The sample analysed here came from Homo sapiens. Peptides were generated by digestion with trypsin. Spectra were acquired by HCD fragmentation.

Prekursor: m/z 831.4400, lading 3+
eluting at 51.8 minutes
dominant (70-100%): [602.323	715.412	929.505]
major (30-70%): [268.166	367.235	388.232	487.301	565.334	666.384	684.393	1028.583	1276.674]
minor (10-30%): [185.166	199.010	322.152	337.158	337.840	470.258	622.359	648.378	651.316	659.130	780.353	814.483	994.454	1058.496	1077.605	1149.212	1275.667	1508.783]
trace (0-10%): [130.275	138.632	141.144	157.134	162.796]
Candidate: TPSLALTPPQAEQEVDVLDVNVR selected as M+1 - 90%
Molecular formula: C108H179N29O38
Theoretical neutral mass: 2490.2966 Da
From protein: Neurogenic locus notch homolog protein 2 (NOTCH2, Q04721)
Species: Homo sapiens
Residues whose order the peaks leave open: T1-A5, L6-T7, P8-A11, E12-E14, N21-R23
Fragment annotation:
y5: 602.323
y6: 715.412
y8: 929.505
b7: 684.393
b7-H2O: 666.384
y9: 1028.583
y4: 487.301
y3: 388.232
b6-H2O: 565.334
int. PPQAEQ: 651.316
y7: 814.483
b11: 1077.605
b5: 470.258